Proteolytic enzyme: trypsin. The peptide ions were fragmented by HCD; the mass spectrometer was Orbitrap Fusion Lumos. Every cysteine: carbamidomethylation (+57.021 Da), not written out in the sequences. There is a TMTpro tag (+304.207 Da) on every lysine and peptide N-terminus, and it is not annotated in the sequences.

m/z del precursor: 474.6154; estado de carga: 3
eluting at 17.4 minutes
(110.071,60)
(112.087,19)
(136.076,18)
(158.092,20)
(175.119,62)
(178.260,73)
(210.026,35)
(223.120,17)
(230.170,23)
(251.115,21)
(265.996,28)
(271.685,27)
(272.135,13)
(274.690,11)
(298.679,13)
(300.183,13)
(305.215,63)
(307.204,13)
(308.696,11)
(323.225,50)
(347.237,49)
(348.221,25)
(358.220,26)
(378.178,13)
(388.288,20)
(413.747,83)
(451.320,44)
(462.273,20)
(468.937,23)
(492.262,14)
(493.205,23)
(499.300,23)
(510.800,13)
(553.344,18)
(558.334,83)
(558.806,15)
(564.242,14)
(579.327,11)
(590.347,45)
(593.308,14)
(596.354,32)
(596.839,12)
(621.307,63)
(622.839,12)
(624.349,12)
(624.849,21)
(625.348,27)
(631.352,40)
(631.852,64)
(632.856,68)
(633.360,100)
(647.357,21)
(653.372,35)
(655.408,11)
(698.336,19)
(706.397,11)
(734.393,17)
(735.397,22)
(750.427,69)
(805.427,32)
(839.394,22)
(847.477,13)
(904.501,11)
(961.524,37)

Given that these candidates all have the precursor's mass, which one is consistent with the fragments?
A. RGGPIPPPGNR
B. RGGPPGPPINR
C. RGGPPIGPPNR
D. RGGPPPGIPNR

B (RGGPPGPPINR). Matched b and y ions stand at 5 for A, 12 for B, 6 for C and 8 for D.

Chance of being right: 0.99
Assignments: 175.119 = y1 | 499.300 = y4 | 596.354 = y5 | 298.679 = y5^2 | 653.372 = y6 | 750.427 = y7 | 847.477 = y8 | 904.501 = y9 | 961.524 = y10 | 413.747 = b6^2 | 462.273 = b7^2 | 510.800 = b8^2 | 158.092 = y1-17 | 272.135 = y2-17 | 579.327 = y5-17 | 558.334 = b3-17 | 468.937 = parent-17^3 | 112.087 = immonium R-17 | 305.215 = whole tag